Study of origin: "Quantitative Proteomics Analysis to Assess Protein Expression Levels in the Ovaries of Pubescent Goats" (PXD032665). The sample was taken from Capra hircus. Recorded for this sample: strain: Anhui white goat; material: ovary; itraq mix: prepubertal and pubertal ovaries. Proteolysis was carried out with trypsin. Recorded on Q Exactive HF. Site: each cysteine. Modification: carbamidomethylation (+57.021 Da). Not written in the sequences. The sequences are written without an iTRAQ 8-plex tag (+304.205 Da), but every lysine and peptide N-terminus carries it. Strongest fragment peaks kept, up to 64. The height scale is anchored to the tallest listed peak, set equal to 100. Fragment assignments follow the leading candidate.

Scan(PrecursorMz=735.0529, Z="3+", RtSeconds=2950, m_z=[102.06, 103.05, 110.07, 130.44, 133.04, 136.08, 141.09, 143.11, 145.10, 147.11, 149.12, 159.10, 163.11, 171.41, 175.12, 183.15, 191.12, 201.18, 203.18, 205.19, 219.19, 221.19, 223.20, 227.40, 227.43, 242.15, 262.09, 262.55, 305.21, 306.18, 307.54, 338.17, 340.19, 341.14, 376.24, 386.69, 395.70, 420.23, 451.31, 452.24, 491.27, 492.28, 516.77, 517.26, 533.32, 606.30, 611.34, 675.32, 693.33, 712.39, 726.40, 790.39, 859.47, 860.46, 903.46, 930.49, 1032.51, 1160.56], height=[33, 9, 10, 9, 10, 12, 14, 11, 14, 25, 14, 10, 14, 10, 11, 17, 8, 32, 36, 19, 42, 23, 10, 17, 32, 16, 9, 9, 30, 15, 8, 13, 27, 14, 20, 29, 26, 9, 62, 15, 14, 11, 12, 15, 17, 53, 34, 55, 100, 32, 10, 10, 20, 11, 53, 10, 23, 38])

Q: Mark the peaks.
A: [(102.06, "imm. E"), (133.04, "imm. C(cam)"), (242.15, "AGL internal"), (305.21, "tag ion"), (306.18, "y2(2+)"), (340.19, "PLE internal"), (376.24, "b1"), (451.31, "y1"), (491.27, "b2"), (606.30, "b3"), (611.34, "y2"), (675.32, "b4-H2O"), (693.33, "b4"), (712.39, "y3"), (790.39, "b5"), (859.47, "y4"), (903.46, "b6"), (930.49, "y5"), (1032.51, "b7"), (1160.56, "b9")]

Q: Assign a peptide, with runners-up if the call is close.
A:
- ADDSPLEAGLAFTCK: 99%

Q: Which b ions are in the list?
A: b1, b2, b3, b4, b5, b6, b7 and b9.